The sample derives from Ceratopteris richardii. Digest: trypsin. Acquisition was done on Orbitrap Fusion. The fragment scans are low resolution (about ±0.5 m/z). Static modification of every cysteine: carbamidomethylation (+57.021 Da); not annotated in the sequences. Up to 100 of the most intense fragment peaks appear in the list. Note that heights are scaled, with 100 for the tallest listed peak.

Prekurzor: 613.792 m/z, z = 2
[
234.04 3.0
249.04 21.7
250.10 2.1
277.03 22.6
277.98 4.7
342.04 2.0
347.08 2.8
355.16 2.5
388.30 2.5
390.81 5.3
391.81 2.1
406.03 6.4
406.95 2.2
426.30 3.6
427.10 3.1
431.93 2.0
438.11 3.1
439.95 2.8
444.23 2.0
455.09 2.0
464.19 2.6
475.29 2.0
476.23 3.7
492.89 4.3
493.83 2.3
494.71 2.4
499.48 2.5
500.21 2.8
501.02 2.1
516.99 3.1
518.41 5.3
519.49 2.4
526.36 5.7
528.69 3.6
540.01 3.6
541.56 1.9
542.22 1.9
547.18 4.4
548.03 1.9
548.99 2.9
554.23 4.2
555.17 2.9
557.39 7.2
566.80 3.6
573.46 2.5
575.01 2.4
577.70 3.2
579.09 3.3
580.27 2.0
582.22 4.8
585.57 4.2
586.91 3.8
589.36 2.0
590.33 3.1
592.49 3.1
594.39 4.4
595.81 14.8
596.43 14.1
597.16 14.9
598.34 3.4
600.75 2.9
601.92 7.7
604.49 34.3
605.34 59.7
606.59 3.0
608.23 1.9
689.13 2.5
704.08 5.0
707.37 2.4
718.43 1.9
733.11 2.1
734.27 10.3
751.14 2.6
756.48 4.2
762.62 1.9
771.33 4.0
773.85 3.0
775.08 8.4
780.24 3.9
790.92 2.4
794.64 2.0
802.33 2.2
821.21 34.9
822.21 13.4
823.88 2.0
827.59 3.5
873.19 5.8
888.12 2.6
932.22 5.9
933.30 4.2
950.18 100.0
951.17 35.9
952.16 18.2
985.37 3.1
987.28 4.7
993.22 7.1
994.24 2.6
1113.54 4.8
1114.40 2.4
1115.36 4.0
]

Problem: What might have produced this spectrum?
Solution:
1) LYESEEELSK (secure)

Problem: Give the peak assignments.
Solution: y2 = 234.04; a2 = 249.04; b2 = 277.03; y3 = 347.08; b3 = 406.03; b3 iso1 = 406.95; precursor-H2O(2+) = 604.49; b6-H2O = 733.11; y6 = 734.27; b6 = 751.14; y7 = 821.21; y7 iso1 = 822.21; y8 = 950.18; y8 iso1 = 951.17; b8 = 993.22; b8 iso1 = 994.24

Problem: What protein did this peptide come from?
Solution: NmrA-like domain-containing protein (KP509_02G102700, A0A8T2V979), residues 241 to 250.